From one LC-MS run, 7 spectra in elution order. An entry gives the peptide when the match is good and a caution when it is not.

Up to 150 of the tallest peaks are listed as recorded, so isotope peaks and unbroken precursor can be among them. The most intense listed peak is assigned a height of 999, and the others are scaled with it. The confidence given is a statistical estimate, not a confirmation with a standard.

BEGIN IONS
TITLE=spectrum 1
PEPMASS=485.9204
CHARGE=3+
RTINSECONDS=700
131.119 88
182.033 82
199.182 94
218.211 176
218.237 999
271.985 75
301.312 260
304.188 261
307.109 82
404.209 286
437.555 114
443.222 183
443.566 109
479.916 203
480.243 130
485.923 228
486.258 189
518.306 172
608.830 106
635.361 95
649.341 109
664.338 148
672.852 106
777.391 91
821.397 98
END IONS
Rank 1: IIRDHGDMTNRK (likely)
Fragment matches: 404.209 b7^2, 485.923 precursor^3, 479.916 precursor-H2O^3, 486.258 precursor^3 M+1, 518.306 y4, 480.243 precursor-NH3^3, 649.341 y5, 821.397 y7, 635.361 b5, 199.182 a2

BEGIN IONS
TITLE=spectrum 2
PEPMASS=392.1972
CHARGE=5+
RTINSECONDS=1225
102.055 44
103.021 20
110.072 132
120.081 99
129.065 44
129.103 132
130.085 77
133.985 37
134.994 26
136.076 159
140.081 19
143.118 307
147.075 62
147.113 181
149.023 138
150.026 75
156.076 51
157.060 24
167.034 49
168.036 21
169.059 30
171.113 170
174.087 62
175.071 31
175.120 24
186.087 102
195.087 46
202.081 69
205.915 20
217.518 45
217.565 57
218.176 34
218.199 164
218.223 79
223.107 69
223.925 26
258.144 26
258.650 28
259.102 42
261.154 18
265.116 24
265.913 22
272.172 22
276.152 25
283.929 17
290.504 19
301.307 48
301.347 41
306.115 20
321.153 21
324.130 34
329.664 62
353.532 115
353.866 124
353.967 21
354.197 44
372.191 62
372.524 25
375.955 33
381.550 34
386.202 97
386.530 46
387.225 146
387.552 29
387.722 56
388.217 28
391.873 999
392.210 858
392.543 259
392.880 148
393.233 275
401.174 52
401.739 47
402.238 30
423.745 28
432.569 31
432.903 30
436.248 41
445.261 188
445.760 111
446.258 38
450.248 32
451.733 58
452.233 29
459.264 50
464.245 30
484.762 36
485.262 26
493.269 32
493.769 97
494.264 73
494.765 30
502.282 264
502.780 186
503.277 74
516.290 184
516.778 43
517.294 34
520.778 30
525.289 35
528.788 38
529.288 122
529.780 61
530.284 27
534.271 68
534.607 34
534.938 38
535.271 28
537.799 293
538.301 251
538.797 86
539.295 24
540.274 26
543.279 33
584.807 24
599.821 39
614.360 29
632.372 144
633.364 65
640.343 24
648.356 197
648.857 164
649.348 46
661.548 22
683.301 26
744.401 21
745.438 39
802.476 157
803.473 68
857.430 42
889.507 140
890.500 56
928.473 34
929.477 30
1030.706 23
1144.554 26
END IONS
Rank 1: unknown

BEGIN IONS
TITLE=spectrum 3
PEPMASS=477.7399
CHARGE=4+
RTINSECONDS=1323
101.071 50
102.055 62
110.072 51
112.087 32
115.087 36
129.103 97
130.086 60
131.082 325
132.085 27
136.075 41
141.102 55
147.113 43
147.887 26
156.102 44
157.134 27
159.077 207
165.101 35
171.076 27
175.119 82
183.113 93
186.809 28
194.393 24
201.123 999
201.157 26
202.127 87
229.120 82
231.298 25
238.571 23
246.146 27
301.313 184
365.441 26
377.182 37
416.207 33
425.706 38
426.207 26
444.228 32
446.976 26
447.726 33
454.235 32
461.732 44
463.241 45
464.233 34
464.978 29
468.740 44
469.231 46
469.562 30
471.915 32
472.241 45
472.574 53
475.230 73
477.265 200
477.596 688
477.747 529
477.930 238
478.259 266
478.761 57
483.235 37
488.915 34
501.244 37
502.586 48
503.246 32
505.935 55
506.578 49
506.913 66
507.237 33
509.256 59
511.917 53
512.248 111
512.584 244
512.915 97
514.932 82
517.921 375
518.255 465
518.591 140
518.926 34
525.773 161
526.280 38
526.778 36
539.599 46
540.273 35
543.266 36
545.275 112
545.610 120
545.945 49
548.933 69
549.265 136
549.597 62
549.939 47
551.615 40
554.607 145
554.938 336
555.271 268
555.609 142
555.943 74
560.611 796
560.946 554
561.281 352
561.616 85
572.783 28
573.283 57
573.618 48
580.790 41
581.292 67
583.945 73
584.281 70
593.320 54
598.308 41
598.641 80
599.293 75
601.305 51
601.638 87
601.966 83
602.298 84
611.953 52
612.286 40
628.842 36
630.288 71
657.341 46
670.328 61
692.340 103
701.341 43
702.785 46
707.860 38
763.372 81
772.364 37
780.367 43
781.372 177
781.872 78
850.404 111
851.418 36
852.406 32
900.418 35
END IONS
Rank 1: no reliable match

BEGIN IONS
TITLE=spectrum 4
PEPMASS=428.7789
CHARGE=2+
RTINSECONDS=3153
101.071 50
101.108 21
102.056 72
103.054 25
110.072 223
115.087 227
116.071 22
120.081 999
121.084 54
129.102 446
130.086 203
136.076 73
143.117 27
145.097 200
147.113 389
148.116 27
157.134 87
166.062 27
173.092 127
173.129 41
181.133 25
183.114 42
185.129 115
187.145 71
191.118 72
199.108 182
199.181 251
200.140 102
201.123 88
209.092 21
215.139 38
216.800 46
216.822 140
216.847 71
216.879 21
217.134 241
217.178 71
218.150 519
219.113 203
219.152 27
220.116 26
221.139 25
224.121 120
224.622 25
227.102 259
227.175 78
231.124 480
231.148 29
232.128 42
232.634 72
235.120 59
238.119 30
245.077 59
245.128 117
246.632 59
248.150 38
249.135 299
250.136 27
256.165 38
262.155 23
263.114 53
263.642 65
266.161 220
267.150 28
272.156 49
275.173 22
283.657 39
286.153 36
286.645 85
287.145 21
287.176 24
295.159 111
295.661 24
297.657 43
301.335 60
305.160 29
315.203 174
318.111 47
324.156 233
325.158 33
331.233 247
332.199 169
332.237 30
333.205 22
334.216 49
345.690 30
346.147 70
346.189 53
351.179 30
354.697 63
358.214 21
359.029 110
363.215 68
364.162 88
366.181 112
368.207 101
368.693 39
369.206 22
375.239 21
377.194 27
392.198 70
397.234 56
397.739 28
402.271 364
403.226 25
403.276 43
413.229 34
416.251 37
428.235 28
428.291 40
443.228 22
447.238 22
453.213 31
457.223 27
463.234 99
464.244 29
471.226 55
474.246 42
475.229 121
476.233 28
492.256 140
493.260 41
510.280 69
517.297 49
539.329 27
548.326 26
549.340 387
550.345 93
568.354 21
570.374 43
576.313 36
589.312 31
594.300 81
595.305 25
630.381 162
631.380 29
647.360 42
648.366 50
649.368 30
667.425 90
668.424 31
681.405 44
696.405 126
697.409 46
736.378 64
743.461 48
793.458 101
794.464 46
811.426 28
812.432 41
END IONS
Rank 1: LLLTTPAK (very likely)
Mods: none
Intensity explained: 19%
Residues the ladder does not order: none
Fragment matches: 218.150 y2, 129.102 y1-H2O, 147.113 y1, 199.181 a2, 130.086 y1-NH3, 315.203 y3, 630.381 y6, 200.140 y2-H2O, 201.123 y2-NH3, 227.175 b2, 517.297 y5, 743.461 y7, 416.251 y4, 631.380 y6 M+1, 148.116 y1 M+1, 219.152 y2 M+1, 101.108 imm. K
Likely co-fragmented peptide: KHPEPFFALAK (3+), giving 266.161 b2, 331.233 y3, 363.215 b3, 402.271 y4, 492.256 b4, 549.340 y5, 589.312 b5, 696.405 y6, 736.378 b6, 793.458 y7

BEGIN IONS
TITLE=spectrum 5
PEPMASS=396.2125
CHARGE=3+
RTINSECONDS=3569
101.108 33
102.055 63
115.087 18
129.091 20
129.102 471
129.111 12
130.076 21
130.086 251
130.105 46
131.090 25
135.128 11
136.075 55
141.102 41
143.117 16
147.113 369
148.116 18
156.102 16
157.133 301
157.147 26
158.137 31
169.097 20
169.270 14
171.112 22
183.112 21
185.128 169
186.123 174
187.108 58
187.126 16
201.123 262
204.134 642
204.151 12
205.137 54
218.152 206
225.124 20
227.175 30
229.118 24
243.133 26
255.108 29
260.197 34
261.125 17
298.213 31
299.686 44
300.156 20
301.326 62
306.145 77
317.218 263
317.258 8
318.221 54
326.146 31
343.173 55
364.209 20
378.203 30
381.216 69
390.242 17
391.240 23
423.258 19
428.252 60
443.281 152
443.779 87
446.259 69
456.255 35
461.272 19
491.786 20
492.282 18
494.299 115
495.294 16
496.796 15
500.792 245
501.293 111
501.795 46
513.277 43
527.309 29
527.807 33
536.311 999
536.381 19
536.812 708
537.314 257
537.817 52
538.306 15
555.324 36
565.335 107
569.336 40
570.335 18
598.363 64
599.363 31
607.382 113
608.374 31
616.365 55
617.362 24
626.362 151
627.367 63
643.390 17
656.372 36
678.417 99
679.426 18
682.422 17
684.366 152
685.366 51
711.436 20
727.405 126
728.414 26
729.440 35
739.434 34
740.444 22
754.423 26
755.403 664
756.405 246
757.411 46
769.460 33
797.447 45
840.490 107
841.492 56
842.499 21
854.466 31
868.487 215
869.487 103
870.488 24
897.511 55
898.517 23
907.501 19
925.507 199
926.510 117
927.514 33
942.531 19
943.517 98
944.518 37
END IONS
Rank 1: KGM(ox)VNFSFLK (toss-up); or LSVSNMVHTAK (long shot)
Another sequence also explains some of the peaks.
Fragment matches (best match): 755.403 y6, 204.134 y3^2, 129.102 y1-H2O, 147.113 y1, 130.086 y1-NH3, 756.405 y6 M+1, 186.123 b2, 494.299 y4, 757.411 y6 M+2, 260.197 y2, 101.108 a1, 854.466 y7, 378.203 y6^2, 131.090 y1-NH3 M+1, 169.097 b2-NH3, 148.116 y1 M+1, 390.242 y3-NH3, 187.126 b2 M+1

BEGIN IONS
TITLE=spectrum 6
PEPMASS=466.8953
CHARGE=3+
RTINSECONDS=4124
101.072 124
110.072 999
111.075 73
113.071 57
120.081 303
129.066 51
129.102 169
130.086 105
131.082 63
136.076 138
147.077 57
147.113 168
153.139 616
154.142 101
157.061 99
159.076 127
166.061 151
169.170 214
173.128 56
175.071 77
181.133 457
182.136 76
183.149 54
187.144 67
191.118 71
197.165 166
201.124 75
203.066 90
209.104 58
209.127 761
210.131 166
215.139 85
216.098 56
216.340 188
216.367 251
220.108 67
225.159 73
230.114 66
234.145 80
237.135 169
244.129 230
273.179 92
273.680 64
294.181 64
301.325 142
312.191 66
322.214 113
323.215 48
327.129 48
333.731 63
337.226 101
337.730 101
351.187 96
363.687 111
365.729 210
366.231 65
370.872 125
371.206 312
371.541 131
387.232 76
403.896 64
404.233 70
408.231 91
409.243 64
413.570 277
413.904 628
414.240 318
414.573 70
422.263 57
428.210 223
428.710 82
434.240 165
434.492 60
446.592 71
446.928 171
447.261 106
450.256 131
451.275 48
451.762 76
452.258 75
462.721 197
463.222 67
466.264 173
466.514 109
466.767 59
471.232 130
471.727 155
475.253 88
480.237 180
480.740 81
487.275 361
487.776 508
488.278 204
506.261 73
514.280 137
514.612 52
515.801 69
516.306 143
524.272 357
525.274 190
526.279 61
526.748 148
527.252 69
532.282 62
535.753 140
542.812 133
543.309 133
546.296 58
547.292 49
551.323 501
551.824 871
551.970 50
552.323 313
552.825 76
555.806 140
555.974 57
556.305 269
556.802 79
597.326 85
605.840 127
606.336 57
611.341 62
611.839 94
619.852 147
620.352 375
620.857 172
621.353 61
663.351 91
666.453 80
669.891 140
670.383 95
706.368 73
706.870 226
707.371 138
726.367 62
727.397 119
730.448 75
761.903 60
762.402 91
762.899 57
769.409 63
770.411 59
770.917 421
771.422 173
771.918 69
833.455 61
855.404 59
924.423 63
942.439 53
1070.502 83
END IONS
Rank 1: unidentified

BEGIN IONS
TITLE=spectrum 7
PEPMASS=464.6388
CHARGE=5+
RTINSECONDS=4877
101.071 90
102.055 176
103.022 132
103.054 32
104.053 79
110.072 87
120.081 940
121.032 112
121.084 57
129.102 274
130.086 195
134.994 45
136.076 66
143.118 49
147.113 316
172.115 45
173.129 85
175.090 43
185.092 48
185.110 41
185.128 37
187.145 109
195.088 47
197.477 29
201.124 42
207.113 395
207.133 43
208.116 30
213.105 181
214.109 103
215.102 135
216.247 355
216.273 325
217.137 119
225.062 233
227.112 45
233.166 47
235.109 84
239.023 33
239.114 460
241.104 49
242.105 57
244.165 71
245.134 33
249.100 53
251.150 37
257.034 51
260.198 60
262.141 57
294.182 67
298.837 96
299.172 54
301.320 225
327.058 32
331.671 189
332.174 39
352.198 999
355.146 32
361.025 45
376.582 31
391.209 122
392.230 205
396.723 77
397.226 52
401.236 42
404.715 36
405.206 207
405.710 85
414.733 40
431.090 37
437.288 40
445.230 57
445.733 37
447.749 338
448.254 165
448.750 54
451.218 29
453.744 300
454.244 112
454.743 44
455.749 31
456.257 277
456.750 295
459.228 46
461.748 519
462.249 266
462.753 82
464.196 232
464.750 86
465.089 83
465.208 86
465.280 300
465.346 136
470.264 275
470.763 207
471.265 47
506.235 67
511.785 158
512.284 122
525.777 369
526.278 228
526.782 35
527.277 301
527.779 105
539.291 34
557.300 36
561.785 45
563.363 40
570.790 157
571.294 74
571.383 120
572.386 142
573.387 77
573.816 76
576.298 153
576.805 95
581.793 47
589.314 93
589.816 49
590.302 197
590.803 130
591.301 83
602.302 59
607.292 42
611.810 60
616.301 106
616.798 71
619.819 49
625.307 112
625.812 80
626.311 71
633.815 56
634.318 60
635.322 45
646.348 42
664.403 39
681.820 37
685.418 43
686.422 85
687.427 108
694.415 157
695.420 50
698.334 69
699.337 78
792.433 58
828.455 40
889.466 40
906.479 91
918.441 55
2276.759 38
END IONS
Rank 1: no confident match

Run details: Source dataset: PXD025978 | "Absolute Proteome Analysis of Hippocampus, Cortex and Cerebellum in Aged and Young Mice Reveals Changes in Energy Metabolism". Sample source (organism): Mus musculus. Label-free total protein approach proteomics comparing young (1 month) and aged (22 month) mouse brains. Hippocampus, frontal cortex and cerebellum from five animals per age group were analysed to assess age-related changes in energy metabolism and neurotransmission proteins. The sample: strain: C57BL/10J; extract: SDS lysate, MED FASP LysC and trypsin digest. The proteins underwent trypsin digestion. Instrument: Q Exactive HF, HCD.